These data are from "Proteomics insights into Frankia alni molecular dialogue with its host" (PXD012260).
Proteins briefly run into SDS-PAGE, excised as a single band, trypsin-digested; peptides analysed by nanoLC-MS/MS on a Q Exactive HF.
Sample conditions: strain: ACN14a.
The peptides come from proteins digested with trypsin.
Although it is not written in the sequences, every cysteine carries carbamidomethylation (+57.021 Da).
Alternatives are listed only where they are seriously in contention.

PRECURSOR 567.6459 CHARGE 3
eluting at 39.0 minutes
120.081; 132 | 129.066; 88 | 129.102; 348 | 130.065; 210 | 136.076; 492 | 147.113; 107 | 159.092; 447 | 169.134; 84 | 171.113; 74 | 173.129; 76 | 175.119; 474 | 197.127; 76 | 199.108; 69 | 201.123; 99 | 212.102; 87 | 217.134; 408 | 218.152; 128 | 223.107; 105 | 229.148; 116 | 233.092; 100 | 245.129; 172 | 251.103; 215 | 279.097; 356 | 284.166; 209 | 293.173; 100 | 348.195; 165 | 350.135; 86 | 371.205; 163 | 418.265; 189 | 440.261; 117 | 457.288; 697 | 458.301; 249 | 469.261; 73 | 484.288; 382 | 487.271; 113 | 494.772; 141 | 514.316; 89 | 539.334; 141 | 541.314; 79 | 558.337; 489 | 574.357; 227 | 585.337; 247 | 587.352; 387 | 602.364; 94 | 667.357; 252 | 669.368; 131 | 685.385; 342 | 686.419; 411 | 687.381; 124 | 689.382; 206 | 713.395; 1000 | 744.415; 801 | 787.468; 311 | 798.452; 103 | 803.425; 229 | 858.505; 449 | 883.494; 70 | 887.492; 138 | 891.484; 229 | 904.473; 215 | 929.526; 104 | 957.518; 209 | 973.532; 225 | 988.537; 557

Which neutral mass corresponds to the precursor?
1699.916 Da, found by subtracting 1.00728 from the m/z and multiplying the difference by 3.

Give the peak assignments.
175.12  y1+ +R
457.29  y4+ +PGK
229.15  y4++
558.34  y5+ +T
744.42  y6+ +W
891.48  y7+ +F
988.54  y8+ +P
494.77  y8++
371.21  b3+ +RDV
484.29  b4+ +L
585.34  b5+ +T
293.17  b5++
713.40  b6+ +Q
957.52  b8+ +PF
440.26  y4-NH3+
541.31  y5-NH3+
284.17  b5-H2O++
348.20  b6-H2O++
929.53  a8+
171.11  internal TP-CO
199.11  internal TP
217.13  internal PF-CO
245.13  internal PF
120.08  imm(F)
159.09  imm(W)

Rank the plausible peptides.
RDVLTQPFWTPGKR
Certainty: firm, 99%

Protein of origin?
Possible iron-chelator utilization protein (FRAAL5597, Q0RE81), residues 220 to 233.

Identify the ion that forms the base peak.
The peak at m/z 713.395 belongs to b6+, i.e. the first 6 residues (RDVLTQ), charge 1+.